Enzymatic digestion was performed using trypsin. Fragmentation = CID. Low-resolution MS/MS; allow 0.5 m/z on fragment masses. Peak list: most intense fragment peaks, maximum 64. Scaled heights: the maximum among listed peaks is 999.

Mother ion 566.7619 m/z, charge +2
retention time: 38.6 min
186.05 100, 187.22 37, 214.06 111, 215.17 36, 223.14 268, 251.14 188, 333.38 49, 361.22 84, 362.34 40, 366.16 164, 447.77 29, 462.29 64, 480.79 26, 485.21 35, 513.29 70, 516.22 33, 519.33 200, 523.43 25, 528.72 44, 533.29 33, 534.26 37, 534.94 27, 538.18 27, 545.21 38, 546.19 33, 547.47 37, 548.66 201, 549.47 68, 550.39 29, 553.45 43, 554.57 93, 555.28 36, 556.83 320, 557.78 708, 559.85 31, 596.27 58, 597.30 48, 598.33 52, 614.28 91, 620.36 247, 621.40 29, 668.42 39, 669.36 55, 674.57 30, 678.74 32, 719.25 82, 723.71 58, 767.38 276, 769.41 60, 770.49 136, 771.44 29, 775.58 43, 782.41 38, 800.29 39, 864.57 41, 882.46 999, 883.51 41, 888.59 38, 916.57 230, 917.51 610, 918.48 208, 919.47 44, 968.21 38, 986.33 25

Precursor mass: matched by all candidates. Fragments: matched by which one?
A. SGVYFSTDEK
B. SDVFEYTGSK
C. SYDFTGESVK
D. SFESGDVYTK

SYDFTGESVK, option C.

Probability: 0.99
Matched peaks:
223.14	a2
251.14	b2
333.38	y3
366.16	b3
462.29	y4
485.21	a4
513.29	b4
519.33	y5
557.78	prec-H2O^2
596.27	b5-H2O
614.28	b5
620.36	y6
621.40	y6 M+1
767.38	y7
782.41	b7-H2O
800.29	b7
882.46	y8
883.51	y8 M+1